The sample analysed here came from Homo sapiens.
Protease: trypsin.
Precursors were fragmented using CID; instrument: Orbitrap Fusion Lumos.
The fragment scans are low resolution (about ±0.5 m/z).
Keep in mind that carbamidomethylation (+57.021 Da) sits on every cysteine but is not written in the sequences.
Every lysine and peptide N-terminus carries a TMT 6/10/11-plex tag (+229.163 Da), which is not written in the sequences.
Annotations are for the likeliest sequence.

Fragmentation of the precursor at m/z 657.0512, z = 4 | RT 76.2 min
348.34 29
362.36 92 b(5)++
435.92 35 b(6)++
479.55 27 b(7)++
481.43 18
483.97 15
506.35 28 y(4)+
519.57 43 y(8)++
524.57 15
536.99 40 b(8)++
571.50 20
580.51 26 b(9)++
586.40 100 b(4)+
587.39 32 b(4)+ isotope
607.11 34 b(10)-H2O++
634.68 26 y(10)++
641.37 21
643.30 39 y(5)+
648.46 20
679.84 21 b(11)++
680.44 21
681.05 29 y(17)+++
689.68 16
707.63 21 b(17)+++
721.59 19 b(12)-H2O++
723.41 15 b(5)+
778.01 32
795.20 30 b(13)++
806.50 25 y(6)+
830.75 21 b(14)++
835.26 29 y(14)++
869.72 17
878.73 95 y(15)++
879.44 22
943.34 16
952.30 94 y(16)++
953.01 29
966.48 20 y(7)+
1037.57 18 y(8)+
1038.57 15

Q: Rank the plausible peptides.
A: GMPAHFSDSAQTEACYHMLSR
Probability: 99%